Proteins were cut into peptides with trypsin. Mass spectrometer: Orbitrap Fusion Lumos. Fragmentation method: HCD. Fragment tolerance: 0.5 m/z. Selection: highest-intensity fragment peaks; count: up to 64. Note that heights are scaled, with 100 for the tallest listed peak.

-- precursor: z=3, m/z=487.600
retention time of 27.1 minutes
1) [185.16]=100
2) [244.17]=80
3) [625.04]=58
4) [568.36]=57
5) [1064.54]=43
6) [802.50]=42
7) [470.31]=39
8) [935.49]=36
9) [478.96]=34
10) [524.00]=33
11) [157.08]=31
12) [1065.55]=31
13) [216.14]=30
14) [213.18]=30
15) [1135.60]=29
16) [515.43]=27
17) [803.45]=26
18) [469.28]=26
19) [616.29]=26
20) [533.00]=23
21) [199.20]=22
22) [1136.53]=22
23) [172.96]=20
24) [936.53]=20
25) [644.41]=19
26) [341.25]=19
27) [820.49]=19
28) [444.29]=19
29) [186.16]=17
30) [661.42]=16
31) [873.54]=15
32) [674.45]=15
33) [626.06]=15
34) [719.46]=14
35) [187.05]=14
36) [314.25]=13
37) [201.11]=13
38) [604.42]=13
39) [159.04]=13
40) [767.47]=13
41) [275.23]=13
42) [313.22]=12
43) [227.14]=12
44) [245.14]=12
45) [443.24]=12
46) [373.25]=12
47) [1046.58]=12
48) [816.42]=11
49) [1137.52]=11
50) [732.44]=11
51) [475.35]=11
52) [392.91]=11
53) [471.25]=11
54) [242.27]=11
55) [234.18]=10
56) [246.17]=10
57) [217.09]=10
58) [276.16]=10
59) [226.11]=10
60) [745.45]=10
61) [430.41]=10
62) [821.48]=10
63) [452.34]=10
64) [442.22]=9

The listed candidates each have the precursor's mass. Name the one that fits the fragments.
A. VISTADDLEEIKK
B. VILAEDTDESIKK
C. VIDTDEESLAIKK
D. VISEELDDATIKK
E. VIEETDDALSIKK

B, i.e. VILAEDTDESIKK. Matched b and y fragment ions: 3 for A, 12 for B, 4 for C, 5 for D and 7 for E.

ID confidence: 99%
Labelled peaks:
- a2, 185.16
- y11^2, 625.04
- y10^2, 568.36
- y9, 1064.54
- y8, 935.49
- y9-18^2, 524.00
- y9 isotope, 1065.55
- b2, 213.18
- y10, 1135.60
- y9^2, 533.00
- y10 isotope, 1136.53
- y8 isotope, 936.53
- y7, 820.49
- y6, 719.46
- y5, 604.42
- y2, 275.23
- y4, 475.35
- y7 isotope, 821.48